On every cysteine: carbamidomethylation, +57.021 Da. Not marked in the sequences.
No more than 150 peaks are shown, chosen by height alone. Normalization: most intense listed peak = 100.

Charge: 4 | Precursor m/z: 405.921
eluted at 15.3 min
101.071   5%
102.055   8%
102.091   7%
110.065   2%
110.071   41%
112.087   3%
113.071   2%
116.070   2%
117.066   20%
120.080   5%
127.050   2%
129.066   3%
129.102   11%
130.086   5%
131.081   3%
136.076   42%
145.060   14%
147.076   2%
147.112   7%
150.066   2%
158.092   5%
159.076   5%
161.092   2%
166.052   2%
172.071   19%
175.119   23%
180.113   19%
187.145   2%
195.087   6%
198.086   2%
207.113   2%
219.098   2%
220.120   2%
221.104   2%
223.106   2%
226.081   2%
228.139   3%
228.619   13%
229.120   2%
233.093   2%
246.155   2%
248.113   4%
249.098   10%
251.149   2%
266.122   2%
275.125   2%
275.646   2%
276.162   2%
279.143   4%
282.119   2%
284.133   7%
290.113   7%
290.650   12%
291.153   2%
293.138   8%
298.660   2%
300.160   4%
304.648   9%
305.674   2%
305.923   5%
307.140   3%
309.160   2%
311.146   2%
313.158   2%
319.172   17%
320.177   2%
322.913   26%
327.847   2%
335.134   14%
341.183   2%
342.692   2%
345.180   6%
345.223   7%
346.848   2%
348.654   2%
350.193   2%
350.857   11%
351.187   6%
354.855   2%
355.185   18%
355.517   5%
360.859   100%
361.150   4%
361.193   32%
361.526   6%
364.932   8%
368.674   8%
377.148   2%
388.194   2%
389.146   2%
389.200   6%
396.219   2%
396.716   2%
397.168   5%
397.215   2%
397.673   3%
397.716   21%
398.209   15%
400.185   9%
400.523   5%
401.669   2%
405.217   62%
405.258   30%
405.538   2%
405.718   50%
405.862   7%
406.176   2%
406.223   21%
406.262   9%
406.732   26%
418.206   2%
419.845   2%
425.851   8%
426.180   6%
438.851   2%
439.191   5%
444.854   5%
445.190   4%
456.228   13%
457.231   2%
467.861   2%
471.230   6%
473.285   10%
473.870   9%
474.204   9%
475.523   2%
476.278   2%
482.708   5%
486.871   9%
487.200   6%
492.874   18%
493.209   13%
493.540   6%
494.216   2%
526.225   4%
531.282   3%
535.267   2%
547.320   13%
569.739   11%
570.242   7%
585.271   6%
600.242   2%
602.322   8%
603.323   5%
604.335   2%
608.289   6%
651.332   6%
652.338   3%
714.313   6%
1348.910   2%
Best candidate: GSGSGHSSSYEQ[Deamidated]HGSR
Conf.: 99%
Modified residues: deamidation on Q12 | Molecular formula: C63H93N23O28 | Share of listed intensity explained: 29% | Source protein: Hornerin (HRNR, Q86YZ3) | Protein's organism: Homo sapiens | Measured neutral mass: 1619.655 Da | Stretches of unproven order: G1-S2, G14-S15
Fragment annotation: 175.119 -> y1, 319.172 -> y3, 456.228 -> y4, 228.619 -> y4(2+), 585.271 -> y5, 293.138 -> y5(2+), 714.313 -> y6, 439.191 -> y7(2+), 482.708 -> y8(2+), 526.225 -> y9(2+), 569.739 -> y10(2+), 425.851 -> y11(3+), 444.854 -> y12(3+), 473.870 -> y13(3+), 492.874 -> y14(3+), 145.060 -> b2, 158.092 -> y1-NH3, 284.133 -> y5-H2O(2+), 348.654 -> y6-H2O(2+), 127.050 -> b2-H2O, 233.093 -> b6-H2O(2+), 117.066 -> a2, 401.669 -> parent-NH3(4+), 282.119 -> int(SGH), 102.055 -> E immonium, 110.071 -> H immonium, 112.087 -> R-NH3 immonium, 136.076 -> Y immonium, 229.120 -> y4(2+) M+1, 320.177 -> y3 M+1, 445.190 -> y12(3+) M+1, 457.231 -> y4 M+1, 474.204 -> y13(3+) M+1, 493.209 -> y14(3+) M+1, 493.540 -> y14(3+) M+2, 570.242 -> y10(2+) M+1

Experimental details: Sample origin: Homo sapiens. Conditions of this sample: material: colorectal tissue, microdissected cells (FFPE); clinical group: normal mucosa. Fragmentation | HCD.